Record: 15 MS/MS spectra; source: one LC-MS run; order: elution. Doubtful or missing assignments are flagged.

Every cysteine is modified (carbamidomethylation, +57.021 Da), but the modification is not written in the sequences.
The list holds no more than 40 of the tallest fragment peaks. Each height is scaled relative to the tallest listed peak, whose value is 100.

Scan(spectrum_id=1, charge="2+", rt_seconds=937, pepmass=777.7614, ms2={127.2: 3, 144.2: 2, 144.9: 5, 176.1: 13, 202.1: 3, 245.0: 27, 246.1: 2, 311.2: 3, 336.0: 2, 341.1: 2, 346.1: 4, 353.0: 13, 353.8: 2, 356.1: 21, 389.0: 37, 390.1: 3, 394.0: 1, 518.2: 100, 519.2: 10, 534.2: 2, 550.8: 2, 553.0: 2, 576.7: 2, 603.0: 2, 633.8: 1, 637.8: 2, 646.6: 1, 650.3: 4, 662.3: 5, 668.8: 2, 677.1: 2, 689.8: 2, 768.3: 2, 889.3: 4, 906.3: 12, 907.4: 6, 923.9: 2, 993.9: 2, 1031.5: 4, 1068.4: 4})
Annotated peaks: none made
Peptide: unknown

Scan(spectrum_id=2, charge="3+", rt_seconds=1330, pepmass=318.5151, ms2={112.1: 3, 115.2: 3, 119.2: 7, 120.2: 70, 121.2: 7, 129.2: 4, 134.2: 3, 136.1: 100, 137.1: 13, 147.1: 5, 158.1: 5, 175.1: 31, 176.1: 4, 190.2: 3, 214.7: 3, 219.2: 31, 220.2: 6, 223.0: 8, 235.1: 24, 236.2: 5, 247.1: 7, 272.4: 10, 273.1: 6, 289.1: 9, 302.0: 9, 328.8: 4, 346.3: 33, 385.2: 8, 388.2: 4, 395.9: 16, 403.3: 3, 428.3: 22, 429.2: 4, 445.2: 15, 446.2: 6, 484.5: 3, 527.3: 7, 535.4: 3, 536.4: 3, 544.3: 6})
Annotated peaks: 120.2: immonium F; 136.1: immonium Y; 175.1: y1+; 223.0: y4++; 235.1: a2+; 272.4: y5++; 346.3: y6++; 388.2: y3+; 395.9: y7++; 428.3: y4-NH3+; 429.2: y4-NH3+ isotope; 445.2: y4+; 446.2: y4+ isotope; 544.3: y5+
Peptide: YVFVGGRR - probable

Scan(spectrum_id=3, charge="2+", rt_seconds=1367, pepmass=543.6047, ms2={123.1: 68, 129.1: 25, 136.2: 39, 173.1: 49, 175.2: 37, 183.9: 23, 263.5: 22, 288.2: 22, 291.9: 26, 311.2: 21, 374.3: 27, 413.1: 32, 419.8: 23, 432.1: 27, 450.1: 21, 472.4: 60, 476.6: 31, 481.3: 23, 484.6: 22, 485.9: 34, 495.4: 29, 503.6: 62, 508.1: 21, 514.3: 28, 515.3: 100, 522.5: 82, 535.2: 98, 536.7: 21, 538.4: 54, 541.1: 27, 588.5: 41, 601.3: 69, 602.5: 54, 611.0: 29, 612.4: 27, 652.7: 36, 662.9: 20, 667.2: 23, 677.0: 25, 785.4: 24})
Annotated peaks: none made
Peptide: unidentified

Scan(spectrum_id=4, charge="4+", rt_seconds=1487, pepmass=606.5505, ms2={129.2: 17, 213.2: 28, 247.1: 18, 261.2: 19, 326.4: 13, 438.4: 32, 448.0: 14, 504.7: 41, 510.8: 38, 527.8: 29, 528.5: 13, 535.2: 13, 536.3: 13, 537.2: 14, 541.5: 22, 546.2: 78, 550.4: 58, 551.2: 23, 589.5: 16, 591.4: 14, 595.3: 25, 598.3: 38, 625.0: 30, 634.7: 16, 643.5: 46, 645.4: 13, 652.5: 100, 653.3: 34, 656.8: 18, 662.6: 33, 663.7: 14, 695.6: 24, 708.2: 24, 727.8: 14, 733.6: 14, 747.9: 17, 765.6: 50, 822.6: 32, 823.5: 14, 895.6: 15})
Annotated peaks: none made
Peptide: unidentified

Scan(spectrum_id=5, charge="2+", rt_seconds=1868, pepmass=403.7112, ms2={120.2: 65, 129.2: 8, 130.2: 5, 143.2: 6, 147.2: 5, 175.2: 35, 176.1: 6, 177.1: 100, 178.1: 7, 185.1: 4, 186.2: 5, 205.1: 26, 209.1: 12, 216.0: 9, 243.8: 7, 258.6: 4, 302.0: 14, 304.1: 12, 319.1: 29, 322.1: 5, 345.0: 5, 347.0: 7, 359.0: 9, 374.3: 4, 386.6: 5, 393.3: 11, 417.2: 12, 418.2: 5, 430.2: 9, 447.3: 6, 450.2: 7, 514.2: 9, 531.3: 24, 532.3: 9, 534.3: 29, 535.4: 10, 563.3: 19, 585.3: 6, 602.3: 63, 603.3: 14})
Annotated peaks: 120.2: immonium F; 175.2: y1+; 177.1: a2+; 205.1: b2+; 304.1: y2+; 417.2: y3+; 418.2: y3+ isotope; 514.2: y4-NH3+; 531.3: y4+; 532.3: y4+ isotope; 585.3: y5-NH3+; 602.3: y5+; 603.3: y5+ isotope
Peptide: GFANLER - probable

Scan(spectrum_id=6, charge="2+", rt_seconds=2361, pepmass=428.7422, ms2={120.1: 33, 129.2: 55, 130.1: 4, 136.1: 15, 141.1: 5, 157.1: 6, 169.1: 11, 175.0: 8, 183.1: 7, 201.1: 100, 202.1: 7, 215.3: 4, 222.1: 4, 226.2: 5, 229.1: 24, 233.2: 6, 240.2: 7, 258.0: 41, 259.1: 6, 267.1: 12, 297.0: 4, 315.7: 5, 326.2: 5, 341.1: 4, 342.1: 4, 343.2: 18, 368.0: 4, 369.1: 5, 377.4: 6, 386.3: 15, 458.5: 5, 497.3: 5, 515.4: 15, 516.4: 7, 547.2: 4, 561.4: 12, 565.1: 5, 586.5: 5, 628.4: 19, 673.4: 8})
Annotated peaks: 201.1: a2+; 229.1: b2+; 240.2: y3-H2O+; 258.0: y3+; 386.3: y4+; 497.3: y5-H2O+; 515.4: y5+; 516.4: y5+ isotope; 628.4: y6+
Peptide: DLLEKPAA - favoured

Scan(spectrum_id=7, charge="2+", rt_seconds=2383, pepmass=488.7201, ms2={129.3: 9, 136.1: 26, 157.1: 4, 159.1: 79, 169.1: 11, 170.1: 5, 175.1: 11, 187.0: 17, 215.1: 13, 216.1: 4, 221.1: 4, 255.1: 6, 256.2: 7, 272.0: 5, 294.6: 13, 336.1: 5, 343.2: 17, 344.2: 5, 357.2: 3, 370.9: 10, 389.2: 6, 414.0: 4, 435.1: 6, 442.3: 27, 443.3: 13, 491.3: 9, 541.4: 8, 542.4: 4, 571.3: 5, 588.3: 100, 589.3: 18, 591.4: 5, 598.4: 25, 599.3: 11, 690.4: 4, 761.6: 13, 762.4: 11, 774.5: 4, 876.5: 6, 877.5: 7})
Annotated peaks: 157.1: y1-H2O+; 159.1: immonium W; 175.1: y1+ or a2+; 294.6: y5++; 389.2: b3+; 491.3: y4+; 571.3: y5-NH3+; 588.3: y5+; 589.3: y5+ isotope
Peptide: DSWPGQMR - favoured

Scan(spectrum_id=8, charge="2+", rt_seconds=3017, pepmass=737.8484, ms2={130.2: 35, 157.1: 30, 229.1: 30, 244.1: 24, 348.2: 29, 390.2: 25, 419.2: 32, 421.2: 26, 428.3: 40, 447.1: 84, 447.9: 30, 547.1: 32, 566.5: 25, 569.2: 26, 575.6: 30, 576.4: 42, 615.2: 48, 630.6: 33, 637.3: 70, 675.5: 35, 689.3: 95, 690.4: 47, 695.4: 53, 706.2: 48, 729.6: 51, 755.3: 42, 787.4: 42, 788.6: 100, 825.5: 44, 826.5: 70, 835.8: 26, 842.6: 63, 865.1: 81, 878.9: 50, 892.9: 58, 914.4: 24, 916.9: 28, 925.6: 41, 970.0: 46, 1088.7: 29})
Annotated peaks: none made
Peptide: not identified

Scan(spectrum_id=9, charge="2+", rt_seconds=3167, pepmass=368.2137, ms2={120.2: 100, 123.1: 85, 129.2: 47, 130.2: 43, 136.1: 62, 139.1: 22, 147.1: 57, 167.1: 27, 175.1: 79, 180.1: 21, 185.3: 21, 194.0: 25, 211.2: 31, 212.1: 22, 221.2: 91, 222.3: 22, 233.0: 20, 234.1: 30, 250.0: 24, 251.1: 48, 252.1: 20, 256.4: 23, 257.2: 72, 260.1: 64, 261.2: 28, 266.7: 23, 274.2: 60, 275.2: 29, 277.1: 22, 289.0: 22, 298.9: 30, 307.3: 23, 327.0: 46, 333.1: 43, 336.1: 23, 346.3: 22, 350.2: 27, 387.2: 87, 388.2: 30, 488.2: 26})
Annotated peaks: none made
Peptide: not identified

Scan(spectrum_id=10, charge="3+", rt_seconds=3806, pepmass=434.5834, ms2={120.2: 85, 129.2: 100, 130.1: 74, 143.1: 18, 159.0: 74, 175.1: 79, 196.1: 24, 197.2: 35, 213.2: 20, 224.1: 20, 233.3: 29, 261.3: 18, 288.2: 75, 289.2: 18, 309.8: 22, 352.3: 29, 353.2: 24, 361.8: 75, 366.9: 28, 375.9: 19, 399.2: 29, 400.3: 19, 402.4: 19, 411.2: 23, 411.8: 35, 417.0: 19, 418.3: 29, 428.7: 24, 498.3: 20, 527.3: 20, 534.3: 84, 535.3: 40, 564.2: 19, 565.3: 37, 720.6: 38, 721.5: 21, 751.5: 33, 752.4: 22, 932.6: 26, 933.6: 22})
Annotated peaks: none made
Peptide: no peptide assigned

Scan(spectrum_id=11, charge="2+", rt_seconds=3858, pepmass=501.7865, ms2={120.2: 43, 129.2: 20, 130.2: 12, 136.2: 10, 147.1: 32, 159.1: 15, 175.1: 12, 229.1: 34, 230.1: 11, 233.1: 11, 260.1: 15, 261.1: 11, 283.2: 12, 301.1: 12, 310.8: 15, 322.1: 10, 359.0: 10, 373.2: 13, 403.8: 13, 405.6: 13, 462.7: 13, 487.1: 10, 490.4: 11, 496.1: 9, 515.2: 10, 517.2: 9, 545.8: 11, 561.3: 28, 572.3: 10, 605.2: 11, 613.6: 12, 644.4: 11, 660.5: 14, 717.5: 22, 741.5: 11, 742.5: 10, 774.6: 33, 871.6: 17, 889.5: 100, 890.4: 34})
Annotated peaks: 159.1: b2+; 175.1: y1+; 229.1: y2-NH3+; 359.0: b4+ or y3+; 515.2: y4+; 644.4: y5+ or b6+
Peptide: TGLSERLAR - uncertain; or MRAERALR - outside chance

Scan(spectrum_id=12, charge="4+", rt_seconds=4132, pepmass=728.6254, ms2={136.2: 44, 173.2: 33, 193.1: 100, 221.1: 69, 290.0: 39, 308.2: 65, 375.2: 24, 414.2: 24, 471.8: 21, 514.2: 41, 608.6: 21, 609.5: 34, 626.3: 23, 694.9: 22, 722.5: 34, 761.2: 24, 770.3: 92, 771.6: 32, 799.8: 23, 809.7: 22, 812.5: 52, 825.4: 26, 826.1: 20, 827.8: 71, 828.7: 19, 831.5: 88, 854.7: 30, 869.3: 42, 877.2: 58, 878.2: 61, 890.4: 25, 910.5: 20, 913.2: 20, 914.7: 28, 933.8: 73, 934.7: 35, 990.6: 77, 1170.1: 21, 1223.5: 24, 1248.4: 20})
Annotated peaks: none made
Peptide: unidentified

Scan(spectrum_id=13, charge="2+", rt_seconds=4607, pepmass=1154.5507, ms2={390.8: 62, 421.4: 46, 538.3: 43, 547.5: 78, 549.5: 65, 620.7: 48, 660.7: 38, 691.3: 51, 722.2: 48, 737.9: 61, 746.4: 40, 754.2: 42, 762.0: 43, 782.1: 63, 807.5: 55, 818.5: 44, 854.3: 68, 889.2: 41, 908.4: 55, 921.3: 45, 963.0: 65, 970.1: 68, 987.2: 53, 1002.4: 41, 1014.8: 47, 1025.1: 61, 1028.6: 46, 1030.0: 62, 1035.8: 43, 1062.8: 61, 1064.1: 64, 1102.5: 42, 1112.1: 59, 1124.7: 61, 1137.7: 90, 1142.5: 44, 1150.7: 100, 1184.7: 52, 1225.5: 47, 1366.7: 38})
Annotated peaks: none made
Peptide: no reliable match

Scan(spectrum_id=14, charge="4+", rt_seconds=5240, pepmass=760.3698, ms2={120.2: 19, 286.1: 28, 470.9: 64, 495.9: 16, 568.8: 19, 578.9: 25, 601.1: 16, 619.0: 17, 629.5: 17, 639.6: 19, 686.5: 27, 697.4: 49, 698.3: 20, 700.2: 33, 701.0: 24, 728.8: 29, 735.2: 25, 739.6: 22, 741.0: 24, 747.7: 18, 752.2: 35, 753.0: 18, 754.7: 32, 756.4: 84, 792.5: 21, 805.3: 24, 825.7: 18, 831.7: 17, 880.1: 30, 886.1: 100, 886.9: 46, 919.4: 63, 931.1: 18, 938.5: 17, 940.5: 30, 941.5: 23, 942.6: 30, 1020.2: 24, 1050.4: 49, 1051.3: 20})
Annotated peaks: none made
Peptide: not identified

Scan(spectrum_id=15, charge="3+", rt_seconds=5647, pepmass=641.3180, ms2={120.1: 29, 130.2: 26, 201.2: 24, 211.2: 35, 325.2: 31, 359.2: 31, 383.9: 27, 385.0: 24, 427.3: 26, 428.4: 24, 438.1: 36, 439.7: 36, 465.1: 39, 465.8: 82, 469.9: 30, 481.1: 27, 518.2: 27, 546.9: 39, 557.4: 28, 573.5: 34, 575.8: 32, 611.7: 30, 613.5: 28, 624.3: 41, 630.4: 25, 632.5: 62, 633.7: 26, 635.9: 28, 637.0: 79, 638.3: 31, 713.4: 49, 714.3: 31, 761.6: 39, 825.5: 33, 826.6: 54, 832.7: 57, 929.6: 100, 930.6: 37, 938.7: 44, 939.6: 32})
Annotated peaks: none made
Peptide: unassigned

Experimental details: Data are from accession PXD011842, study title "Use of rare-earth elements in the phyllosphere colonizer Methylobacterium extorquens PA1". Biological source: Methylorubrum extorquens PA1. Sample conditions: strain: PA1; material: bacterial cells; setting: in planta (Arabidopsis thaliana phyllosphere). The proteins had been digested by trypsin. For these measurements the instrument was Orbitrap Fusion and fragmentation was done by HCD. Fragment m/z values are accurate only to about 0.5.